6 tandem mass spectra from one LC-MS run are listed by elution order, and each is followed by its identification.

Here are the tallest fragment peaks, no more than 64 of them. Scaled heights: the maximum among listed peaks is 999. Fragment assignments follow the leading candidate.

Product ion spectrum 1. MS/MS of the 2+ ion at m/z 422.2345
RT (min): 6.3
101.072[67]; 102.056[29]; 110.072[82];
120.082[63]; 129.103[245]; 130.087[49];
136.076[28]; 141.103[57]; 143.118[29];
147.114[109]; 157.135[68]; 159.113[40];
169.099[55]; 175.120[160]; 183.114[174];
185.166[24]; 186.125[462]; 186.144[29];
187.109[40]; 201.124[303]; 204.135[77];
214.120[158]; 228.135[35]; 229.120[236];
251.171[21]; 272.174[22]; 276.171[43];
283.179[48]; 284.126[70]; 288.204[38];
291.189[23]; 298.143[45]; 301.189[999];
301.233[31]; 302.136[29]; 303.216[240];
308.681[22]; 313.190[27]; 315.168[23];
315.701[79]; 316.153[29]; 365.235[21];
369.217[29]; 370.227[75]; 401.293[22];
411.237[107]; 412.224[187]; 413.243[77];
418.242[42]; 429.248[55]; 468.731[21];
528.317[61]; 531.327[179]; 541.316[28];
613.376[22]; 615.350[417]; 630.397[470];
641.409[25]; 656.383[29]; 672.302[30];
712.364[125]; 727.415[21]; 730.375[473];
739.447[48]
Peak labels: 301.189 [y3]; 730.375 [y7]; 186.125 [y2-H2O]; 615.350 [y6]; 201.124 [a2]; 129.103 [y1-H2O]; 229.120 [b2]; 412.224 [y4-NH3]; 712.364 [y7-H2O]; 147.114 [y1]; 411.237 [y4-H2O]; 204.135 [y2]; 284.126 [internal DSV-H2O]; 101.072 [immonium Q]; 528.317 [y5]; 429.248 [y4]; 130.087 [y1-NH3]; 283.179 [y3-H2O]; 298.143 [b3-H2O]; 187.109 [y2-NH3]; 228.135 [internal VQ]; 316.153 [b3]; 302.136 [internal DSV]; 315.168 [internal SVQ]
Possible sequences:
- LDSVQPGK (very strong)
Error: +5.5 ppm
Matched intensity: 62%
Order not fixed by the main ion series: none

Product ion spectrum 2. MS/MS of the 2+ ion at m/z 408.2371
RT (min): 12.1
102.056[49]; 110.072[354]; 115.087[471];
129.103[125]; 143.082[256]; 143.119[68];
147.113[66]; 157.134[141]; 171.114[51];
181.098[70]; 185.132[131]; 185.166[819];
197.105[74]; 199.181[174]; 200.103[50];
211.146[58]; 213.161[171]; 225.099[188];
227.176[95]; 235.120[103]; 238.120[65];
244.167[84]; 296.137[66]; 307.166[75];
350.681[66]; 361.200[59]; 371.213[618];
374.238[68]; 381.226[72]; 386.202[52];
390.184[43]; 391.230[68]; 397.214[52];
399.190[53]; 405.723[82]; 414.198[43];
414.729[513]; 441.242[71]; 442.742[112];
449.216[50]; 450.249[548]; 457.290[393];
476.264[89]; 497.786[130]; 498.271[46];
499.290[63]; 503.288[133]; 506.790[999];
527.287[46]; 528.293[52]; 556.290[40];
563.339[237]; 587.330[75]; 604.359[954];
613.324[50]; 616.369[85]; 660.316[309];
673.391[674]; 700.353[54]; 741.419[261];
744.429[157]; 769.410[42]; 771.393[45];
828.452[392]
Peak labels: 673.391 [y6]; 115.087 [a2]; 143.082 [b2]; 744.429 [y7]; 503.288 [y4]; 129.103 [y1-H2O]; 616.369 [y5]; 374.238 [y3]; 147.113 [y1]; 200.103 [b3]; 102.056 [immonium E]
Possible sequences:
- AAGLENLK (very strong)
Error: +5.9 ppm
Matched intensity: 18%
Order not fixed by the main ion series: N6-L7
Another precursor seems to contribute: VILASHFGRPK, charge 3, m/z 408.91; its peaks: 213.161 [b2]; 244.167 [y2]; 457.290 [y4]; 604.359 [y5]; 741.419 [y6]; 828.452 [y7]

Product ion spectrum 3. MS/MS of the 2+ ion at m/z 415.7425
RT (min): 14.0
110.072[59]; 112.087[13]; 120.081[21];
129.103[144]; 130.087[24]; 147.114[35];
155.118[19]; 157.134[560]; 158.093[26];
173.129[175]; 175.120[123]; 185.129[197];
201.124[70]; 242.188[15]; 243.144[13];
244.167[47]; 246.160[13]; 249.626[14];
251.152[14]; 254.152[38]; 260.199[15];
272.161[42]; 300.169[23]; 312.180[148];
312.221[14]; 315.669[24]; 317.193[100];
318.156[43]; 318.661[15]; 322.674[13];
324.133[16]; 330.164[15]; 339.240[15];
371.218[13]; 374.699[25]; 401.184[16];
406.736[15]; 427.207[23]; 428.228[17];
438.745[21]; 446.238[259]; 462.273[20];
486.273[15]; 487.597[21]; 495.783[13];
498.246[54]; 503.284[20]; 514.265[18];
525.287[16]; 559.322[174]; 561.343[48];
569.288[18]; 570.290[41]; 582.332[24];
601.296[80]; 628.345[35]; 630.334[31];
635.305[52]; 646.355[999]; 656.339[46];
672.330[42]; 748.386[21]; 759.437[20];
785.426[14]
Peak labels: 646.355 [y6]; 157.134 [a2]; 446.238 [y4]; 185.129 [b2]; 559.322 [y5]; 175.120 [y1]; 317.193 [y3]; 244.167 [a3]; 272.161 [b3]; 254.152 [b3-H2O]; 628.345 [y6-H2O]; 158.093 [y1-NH3]; 300.169 [y3-NH3]; 759.437 [y7]; 428.228 [y4-H2O]; 406.736 [precursor-H2O 2+]; 246.160 [y2]; 112.087 [immonium R-NH3]; 371.218 [y7-H2O 2+]
Possible sequences:
- ALSLEAAR (very strong)
Error: +5.6 ppm
Matched intensity: 63%
Order not fixed by the main ion series: none
Another precursor seems to contribute: SLREDALKLHADHR, charge 4, m/z 415.98; its peaks: 201.124 [b2]; 312.180 [y2]; 427.207 [y3]; 498.246 [y4]; 601.296 [b5]; 635.305 [y5]; 672.330 [b6]; 748.386 [y6]

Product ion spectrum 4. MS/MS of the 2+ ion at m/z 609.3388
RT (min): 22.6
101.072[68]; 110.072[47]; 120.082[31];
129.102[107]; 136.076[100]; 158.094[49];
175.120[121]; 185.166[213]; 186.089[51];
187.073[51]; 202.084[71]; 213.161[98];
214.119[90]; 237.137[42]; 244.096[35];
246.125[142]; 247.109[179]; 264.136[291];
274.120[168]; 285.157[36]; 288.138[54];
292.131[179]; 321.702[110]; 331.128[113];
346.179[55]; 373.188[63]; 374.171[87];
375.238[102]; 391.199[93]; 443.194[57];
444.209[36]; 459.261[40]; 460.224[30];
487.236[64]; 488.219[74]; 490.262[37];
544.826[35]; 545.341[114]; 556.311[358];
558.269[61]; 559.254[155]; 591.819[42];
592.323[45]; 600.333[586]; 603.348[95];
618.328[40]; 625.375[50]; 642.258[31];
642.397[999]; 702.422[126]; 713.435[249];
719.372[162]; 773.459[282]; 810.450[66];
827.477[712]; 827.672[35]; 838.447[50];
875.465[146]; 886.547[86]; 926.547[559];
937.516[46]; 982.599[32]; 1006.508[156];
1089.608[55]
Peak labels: 642.397 [y6]; 827.477 [y8]; 600.333 [precursor-H2O 2+]; 926.547 [y9]; 264.136 [a2]; 713.435 [y7]; 292.131 [b2]; 274.120 [b2-H2O]; 559.254 [b5-NH3]; 175.120 [y1]; 545.341 [y5]; 321.702 [y6 2+]; 375.238 [y3]; 136.076 [immonium Y]; 391.199 [b3]; 214.119 [internal VN]; 374.171 [b3-NH3]; 488.219 [b4-NH3]; 101.072 [a1]; 810.450 [y8-NH3]; 487.236 [b4-H2O]; 373.188 [b3-H2O]; 558.269 [b5-H2O]; 1089.608 [y10]; 186.089 [internal NA]; 625.375 [y6-NH3]; 158.094 [y1-NH3]; 285.157 [internal VNA]
Possible sequences:
- QYVNAPGLSLR (very strong)
Error: +5.4 ppm
Matched intensity: 63%
Order not fixed by the main ion series: G7-L8, S9-L10
Another precursor seems to contribute: SGGEIAVIDTVR, charge 2, m/z 608.83; its peaks: 202.084 [b3]; 331.128 [b4]; 444.209 [b5]; 490.262 [y4]; 603.348 [y5]; 702.422 [y6]; 773.459 [y7]

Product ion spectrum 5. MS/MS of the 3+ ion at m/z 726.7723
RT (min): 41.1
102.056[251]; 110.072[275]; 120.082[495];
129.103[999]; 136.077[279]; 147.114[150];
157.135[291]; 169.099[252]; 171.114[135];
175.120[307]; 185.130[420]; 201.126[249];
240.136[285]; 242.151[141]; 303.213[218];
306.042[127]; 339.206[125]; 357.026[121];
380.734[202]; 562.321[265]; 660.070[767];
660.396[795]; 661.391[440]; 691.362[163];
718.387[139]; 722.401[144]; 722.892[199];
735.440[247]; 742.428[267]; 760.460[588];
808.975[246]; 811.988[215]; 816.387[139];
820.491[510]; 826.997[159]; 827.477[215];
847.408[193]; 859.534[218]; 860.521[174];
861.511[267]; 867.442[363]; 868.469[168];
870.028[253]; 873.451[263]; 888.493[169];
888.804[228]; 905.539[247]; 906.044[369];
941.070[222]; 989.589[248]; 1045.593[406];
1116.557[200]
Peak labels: 820.491 [y15 2+]; 120.082 [immonium F]; 906.044 [y17 2+ M+1]; 175.120 [y1]; 240.136 [internal PAA]; 861.511 [y16-NH3 2+]; 870.028 [y16 2+]; 201.126 [b2]; 989.589 [y19 2+]; 735.440 [y13 2+]; 905.539 [y17 2+]; 941.070 [y18 2+]; 811.988 [y15-NH3 2+]; 242.151 [internal AAV]; 339.206 [internal PAAV]
Possible sequences:
- LSPAAVGLLAAFGLDRVPVRR (strong)
Error: +7.1 ppm
Matched intensity: 28%
Order not fixed by the main ion series: L1-S2, G7-L8, L9-R20

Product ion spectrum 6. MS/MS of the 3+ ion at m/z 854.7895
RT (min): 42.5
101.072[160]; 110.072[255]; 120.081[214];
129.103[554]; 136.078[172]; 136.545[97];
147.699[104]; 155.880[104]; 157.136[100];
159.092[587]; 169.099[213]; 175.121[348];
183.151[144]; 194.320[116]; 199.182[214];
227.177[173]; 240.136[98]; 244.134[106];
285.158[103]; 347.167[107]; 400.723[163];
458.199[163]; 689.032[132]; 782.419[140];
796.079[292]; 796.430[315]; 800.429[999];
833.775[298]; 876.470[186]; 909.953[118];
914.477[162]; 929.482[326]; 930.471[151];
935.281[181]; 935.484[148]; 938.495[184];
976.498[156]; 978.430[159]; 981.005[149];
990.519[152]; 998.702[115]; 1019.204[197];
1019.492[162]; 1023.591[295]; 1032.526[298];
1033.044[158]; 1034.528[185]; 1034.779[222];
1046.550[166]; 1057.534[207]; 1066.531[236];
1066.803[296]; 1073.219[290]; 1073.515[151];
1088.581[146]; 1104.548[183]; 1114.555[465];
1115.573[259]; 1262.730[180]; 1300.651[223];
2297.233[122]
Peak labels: 800.429 [y8]; 159.092 [immonium W]; 1114.555 [y11]; 175.121 [y1]; 929.482 [y9]; 1023.591 [b10]; 1300.651 [y12]; 199.182 [a2]; 1057.534 [y10]; 1262.730 [b13]; 227.177 [b2]; 400.723 [y8 2+]; 101.072 [immonium Q]; 782.419 [y8-H2O]; 285.158 [internal IGN]; 240.136 [internal PAA]
Possible sequences:
- LIGNVIADLNPAAWGQEPTGEAAVR (strong)
Error: +8.9 ppm
Matched intensity: 36%
Order not fixed by the main ion series: G3-N10, P11-A13, P18-V24

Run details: The sample under study is from Acididesulfobacillus acetoxydans. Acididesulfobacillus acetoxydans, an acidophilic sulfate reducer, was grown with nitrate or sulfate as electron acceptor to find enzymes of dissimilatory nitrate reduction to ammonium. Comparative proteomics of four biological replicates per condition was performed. Sample details: strain: DSM 29876; material: cells; medium: anoxic basal medium with glycerol and yeast extract; time: mid-exponential phase; treatment: nitrate as electron acceptor (20 mM nitrate). Enzyme: trypsin. Spectra from Orbitrap Exploris 480, fragmentation method HCD.